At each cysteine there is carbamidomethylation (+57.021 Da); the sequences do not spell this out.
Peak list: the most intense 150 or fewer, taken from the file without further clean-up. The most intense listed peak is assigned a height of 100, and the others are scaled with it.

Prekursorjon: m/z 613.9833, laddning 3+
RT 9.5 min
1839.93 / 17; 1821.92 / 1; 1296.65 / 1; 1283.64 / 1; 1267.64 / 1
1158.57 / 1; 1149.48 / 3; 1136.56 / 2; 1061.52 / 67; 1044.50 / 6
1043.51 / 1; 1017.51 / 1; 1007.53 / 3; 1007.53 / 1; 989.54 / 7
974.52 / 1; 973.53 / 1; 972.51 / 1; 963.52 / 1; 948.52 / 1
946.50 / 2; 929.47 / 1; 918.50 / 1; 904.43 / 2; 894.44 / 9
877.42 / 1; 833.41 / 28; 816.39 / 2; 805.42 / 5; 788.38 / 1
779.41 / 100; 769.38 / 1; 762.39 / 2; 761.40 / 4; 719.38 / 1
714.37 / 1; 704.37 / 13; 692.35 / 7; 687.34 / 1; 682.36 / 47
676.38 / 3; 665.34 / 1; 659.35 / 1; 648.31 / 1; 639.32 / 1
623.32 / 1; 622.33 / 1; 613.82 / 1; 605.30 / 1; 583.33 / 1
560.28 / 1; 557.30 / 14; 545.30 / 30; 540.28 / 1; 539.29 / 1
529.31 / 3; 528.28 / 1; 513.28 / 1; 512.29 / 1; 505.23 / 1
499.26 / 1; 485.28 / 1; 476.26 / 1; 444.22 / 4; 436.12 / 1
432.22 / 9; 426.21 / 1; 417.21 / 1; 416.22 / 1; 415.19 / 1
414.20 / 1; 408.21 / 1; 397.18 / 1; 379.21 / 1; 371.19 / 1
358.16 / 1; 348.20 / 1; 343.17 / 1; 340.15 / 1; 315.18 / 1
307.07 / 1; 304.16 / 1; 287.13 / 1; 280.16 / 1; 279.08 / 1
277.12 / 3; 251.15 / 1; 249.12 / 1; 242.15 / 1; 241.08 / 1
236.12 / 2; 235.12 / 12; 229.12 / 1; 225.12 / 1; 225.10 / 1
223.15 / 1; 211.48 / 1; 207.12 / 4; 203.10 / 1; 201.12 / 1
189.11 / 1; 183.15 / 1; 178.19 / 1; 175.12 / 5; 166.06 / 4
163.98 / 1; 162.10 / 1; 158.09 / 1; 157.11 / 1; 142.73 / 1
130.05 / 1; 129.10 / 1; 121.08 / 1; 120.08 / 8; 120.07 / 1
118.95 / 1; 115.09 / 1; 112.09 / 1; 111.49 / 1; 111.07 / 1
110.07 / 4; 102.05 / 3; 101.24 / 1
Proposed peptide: RGETIFEIDPHLQER (prob. 99%)
PTMs: none | Elemental formula: C80H126N24O26 | Error: +0.3 ppm | Share of listed intensity explained: 88% | Order taken from the database: R1-E3
Annotation:
m/z 175.12: y1
m/z 304.16: y2
m/z 432.22: y3
m/z 545.30: y4
m/z 682.36: y5
m/z 779.41: y6
m/z 894.44: y7
m/z 1007.53: y8
m/z 1136.56: y9
m/z 1283.64: y10
m/z 343.17: b3
m/z 444.22: b4
m/z 557.30: b5
m/z 704.37: b6
m/z 833.41: b7
m/z 417.21: b7++
m/z 946.50: b8
m/z 1061.52: b9
m/z 1158.57: b10
m/z 157.11: y1-H2O
m/z 158.09: y1-NH3
m/z 287.13: y2-NH3
m/z 414.20: y3-H2O
m/z 415.19: y3-NH3
m/z 528.28: y4-NH3
m/z 665.34: y5-NH3
m/z 761.40: y6-H2O
m/z 762.39: y6-NH3
m/z 426.21: b4-H2O
m/z 539.29: b5-H2O
m/z 687.34: b6-NH3
m/z 816.39: b7-NH3
m/z 929.47: b8-NH3
m/z 1043.51: b9-H2O
m/z 1044.50: b9-NH3
m/z 639.32: b11-H2O++
m/z 315.18: a3
m/z 529.31: a5
m/z 676.38: a6
m/z 805.42: a7
m/z 1839.93: prec
m/z 201.12: int. ID-CO
m/z 207.12: int. PH-CO
m/z 223.15: int. HL-CO
m/z 229.12: int. ID
m/z 235.12: int. PH
m/z 242.15: int. LQ
m/z 249.12: int. FE-CO
m/z 251.15: int. HL
m/z 277.12: int. FE
m/z 348.20: int. PHL
m/z 371.19: int. LQE
m/z 379.21: int. HLQ
m/z 476.26: int. PHLQ
m/z 505.23: int. FEID
m/z 605.30: int. PHLQE
m/z 102.05: immonium E
m/z 110.07: immonium H
m/z 112.09: immonium R-NH3
m/z 120.08: immonium F
m/z 111.07: immonium H M+1
m/z 121.08: immonium F M+1
m/z 236.12: int. PH M+1

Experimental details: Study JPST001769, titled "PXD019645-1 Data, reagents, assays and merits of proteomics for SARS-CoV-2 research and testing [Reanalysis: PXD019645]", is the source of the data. The data also served to build spectral libraries for DIA and PRM assays of SARS-CoV-2 proteins. The proteins were cleaved with trypsin. The instrument was Orbitrap Fusion Lumos.